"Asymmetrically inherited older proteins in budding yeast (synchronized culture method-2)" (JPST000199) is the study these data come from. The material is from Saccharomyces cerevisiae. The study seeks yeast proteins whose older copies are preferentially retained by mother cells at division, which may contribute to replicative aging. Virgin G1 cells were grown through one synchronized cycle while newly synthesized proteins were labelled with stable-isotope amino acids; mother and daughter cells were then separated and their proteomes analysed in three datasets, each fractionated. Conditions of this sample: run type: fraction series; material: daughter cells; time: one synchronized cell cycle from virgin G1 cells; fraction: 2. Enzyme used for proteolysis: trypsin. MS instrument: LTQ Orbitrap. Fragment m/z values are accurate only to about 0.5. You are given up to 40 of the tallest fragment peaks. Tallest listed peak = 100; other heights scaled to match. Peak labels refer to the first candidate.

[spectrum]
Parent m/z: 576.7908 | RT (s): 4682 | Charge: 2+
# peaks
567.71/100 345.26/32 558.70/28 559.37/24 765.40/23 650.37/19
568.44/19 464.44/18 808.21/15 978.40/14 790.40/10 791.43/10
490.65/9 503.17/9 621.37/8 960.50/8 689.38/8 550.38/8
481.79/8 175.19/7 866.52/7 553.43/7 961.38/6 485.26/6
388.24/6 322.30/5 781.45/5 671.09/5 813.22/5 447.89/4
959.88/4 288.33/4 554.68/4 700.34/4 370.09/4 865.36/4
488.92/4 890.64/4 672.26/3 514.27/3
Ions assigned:
* 464.44 = y_4
* 650.37 = y_5
* 765.40 = y_6
* 866.52 = y_7
* 490.65 = y_8^2+
* 388.24 = b_4
* 503.17 = b_5
* 689.38 = b_6
* 370.09 = b_4-H2O
* 485.26 = b_5-H2O
* 567.71 = precursor-H2O^2+
Call: GDNTDWLGIR(+6) - 0.99
Calculated mass: 1151.5667 Da
Mass error: +0.3 ppm
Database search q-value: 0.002
Source protein: Pentafunctional AROM polypeptide (ARO1, P08566)
Position in protein: 1403-1412
Observed mass: 1151.567 Da